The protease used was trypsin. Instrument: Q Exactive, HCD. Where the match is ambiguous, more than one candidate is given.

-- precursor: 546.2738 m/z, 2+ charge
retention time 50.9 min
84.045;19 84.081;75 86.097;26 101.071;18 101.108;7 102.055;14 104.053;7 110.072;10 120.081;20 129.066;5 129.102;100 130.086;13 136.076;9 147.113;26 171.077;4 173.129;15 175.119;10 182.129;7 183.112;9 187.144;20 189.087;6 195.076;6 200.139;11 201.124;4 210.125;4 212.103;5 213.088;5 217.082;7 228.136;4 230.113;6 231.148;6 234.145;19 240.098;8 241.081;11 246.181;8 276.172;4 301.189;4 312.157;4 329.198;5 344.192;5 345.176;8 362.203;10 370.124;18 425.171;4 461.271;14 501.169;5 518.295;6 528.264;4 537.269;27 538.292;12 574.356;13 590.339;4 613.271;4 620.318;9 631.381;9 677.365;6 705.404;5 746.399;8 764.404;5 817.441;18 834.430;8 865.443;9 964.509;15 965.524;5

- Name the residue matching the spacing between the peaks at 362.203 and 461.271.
  Spacing 99.068 -> valine (V), residue mass 99.068.

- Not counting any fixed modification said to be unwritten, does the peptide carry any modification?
  No, none.

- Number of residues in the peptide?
  It has 9 residues.

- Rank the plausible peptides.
  QEEMLVQSK
Confidence in the match: 99%

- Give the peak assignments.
  84.045 is imm. E-H2O; 84.081 is imm. K-NH3; 86.097 is imm. L/I; 101.071 is a1; 101.108 is imm. K; 102.055 is imm. E; 104.053 is imm. M; 129.102 is y1-H2O; 130.086 is y1-NH3; 147.113 is y1; 230.113 is a2; 234.145 is y2; 240.098 is b2-H2O; 241.081 is b2-NH3; 344.192 is y3-H2O; 345.176 is y3-NH3; 362.203 is y3; 370.124 is b3-NH3; 461.271 is y4; 501.169 is b4-NH3; 537.269 is precursor-H2O^2; 574.356 is y5; 613.271 is b5-H2O; 834.430 is y7